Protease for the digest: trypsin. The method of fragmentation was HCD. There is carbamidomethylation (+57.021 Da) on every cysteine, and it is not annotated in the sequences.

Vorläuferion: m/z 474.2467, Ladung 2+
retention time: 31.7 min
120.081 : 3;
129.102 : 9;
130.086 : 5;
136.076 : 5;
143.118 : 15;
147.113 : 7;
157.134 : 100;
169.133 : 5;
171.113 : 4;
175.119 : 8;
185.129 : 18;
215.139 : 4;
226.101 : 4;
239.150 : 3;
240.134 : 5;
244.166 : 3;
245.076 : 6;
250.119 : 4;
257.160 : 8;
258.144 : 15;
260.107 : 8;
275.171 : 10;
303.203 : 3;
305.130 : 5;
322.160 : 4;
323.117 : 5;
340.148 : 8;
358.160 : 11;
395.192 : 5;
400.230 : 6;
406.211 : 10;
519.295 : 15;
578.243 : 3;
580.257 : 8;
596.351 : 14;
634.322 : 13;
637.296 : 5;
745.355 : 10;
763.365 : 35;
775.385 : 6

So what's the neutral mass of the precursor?
A neutral mass of 946.479 Da follows from (m/z − 1.00728) × 2.

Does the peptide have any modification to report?
Yes. Modification entry: deamidation on N4.

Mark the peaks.
147.113  y(1) +K
275.171  y(2) +Q
406.211  y(3) +M
519.295  y(4) +L
634.322  y(5) +N[Deamidated]
763.365  y(6) +E
185.129  b(2) +AI
129.102  y(1)-H2O
130.086  y(1)-NH3
257.160  y(2)-H2O
258.144  y(2)-NH3
745.355  y(6)-H2O
157.134  a(2)
245.076  int EN[Deamidated]
260.107  int MQ
340.148  int IEN[Deamidated]-H2O
358.160  int IEN[Deamidated]

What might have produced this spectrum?
AIEN[Deamidated]LMQK - high, 99%

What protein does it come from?
Zinc-regulated GTPase metalloprotein activator 1E (ZNG1E, Q5RIA9), residues 119 to 126; it is shared, with other genes numbering 4.